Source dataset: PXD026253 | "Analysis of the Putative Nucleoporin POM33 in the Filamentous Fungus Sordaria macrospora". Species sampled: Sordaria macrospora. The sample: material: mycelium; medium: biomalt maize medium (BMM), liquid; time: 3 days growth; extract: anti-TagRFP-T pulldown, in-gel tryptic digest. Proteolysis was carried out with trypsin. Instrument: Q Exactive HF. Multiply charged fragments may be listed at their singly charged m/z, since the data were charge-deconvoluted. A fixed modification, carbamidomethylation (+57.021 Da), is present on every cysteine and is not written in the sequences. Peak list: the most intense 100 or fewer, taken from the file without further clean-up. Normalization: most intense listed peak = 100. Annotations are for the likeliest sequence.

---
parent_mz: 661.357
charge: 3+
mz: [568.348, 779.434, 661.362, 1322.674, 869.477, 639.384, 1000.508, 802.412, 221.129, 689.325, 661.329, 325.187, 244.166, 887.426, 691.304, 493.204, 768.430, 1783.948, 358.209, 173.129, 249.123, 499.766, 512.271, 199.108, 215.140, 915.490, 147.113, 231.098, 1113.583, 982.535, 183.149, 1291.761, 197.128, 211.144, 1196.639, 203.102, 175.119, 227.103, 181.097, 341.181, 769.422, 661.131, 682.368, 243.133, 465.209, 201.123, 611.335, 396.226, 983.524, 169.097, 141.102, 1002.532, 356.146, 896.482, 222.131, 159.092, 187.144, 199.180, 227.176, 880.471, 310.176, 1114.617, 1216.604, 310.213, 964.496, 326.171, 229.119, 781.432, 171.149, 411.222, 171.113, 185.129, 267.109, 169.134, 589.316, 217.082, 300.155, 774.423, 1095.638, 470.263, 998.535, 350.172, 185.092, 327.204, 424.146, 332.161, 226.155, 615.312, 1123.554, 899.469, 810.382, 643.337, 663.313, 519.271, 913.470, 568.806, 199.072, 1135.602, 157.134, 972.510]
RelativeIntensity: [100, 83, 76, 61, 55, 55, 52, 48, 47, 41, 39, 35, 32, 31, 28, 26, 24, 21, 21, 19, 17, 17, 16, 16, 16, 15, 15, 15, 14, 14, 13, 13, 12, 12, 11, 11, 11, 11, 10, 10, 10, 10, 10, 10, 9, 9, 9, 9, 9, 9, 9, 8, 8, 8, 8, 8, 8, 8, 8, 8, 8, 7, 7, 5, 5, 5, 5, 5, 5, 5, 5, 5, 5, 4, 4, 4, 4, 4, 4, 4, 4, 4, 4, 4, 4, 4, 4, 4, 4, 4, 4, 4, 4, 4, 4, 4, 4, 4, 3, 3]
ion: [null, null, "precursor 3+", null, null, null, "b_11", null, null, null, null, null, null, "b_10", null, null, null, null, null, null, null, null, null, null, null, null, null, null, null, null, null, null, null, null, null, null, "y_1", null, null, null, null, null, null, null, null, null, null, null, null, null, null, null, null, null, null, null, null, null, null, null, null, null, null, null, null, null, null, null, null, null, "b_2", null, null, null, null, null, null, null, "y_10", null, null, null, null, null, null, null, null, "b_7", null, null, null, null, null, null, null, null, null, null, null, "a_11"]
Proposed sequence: LGGSAQTNGTLVVPPVVGCR [0.90]
Modifications: only the fixed ones | Elemental formula: C84H144N26O27S | Calculated monoisotopic mass: 1981.0415 Da | Backbone bonds with an ion: 5 of 19 | Source protein: Uncharacterized protein (SMACR_03000, A0A8S8ZX57) | Precursor neutral mass: 1981.049 Da